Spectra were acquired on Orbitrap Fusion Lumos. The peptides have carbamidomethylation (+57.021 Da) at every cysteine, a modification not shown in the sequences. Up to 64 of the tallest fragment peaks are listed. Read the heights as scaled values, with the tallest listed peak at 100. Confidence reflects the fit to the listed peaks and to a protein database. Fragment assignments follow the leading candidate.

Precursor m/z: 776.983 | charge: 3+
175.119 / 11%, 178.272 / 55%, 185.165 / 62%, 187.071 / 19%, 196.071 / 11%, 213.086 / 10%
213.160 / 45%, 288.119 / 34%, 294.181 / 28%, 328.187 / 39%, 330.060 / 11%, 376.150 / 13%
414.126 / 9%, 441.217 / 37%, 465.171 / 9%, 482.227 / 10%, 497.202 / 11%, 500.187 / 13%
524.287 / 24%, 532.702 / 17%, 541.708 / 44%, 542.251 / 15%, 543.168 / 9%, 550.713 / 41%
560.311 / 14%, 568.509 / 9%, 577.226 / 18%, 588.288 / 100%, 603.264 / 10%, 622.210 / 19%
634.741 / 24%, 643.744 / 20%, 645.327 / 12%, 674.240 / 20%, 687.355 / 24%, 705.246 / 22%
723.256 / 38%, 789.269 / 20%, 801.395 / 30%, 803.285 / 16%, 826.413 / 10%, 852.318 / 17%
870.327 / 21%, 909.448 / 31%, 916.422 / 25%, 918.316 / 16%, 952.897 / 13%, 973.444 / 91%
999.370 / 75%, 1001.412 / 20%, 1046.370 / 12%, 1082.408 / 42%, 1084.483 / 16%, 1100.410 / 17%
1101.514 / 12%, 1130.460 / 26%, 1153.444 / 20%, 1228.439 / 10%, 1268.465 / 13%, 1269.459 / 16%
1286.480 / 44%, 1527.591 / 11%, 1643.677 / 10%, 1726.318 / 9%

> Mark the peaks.
* 185.165 = a2
* 213.160 = b2
* 294.181 = y2
* 328.187 = b3
* 376.150 = int DPY
* 441.217 = y3
* 524.287 = y4-CH4SO
* 542.251 = y9-H2O++
* 645.327 = b6
* 687.355 = y5
* 801.395 = y6
* 909.448 = y8-CH4SO
* 916.422 = y7
* 973.444 = y8
* 1084.483 = y9-NH3
* 1101.514 = y9
* 1130.460 = b11-H3PO4
* 1228.439 = b11
* 1643.677 = b16-H3PO4

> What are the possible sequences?
IVDPYGGS[+79.9663]DDEQGDNVFM[+15.9949]FK
Confidence: fairly confident, 95%

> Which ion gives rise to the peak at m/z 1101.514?
The annotation at m/z 1101.514 is y9, which stands for the last 9 residues (QGDNVFMFK), charge 1+.